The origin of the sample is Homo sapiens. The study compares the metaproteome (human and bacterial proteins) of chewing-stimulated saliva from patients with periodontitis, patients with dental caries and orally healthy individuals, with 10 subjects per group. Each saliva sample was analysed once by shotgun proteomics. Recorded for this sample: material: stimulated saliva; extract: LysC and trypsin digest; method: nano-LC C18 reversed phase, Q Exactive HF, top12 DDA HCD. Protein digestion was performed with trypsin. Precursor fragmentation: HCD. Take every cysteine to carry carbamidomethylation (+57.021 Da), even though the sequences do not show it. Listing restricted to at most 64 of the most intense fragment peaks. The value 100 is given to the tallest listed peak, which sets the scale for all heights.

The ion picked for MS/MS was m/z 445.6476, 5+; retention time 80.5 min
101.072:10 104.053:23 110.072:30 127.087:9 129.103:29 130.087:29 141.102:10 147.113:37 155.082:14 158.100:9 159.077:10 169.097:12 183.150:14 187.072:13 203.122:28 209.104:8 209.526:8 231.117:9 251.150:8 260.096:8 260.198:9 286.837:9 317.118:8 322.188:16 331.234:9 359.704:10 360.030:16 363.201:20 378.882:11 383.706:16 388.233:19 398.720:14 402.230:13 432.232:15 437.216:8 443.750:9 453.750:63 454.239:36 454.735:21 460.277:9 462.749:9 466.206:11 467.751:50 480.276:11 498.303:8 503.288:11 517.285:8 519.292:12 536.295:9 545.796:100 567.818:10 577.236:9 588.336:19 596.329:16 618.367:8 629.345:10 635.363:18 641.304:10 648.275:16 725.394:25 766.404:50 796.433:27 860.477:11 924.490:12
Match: MVELRHPAVGPIQAHQEALK
Est. probability: 99%
Next best: -
Calculated mass: 2223.1946 Da
Error: +3.1 ppm
Backbone bonds with an ion: 16 of 19
Annotated peaks:
101.072 10 Q immonium
104.053 23 M immonium
110.072 30 H immonium
127.087 9 internal-GP-CO
129.103 29 y1-H2O
130.087 29 y1-NH3
141.102 10 internal-PA-CO
147.113 37 y1
155.082 14 internal-GP
158.100 9 n/a
159.077 10 n/a
169.097 12 internal-PA
183.150 14 n/a
187.072 13 n/a
203.122 28 a2
209.104 8 internal-AH
209.526 8 n/a
231.117 9 b2
251.150 8 n/a
260.096 8 n/a
260.198 9 y2
286.837 9 n/a
317.118 8 n/a
322.188 16 n/a
331.234 9 y3
359.704 10 n/a
360.030 16 n/a
363.201 20 y6++
378.882 11 y10+++
383.706 16 b6++
388.233 19 n/a
398.720 14 y7++
402.230 13 n/a
432.232 15 b7++
437.216 8 n/a
443.750 9 n/a
453.750 63 n/a
454.239 36 y8-NH3++
454.735 21 n/a
460.277 9 y4
462.749 9 y8++
466.206 11 internal-AHQE
467.751 50 b8++
480.276 11 n/a
498.303 8 internal-VELR
503.288 11 n/a
517.285 8 b9++
519.292 12 y9++
536.295 9 internal-ELRH
545.796 100 b10++
567.818 10 y10++
577.236 9 n/a
588.336 19 y5
596.329 16 y11++
618.367 8 n/a
629.345 10 b5
635.363 18 n/a
641.304 10 n/a
648.275 16 n/a
725.394 25 y6
766.404 50 b6
796.433 27 y7
860.477 11 n/a
924.490 12 y8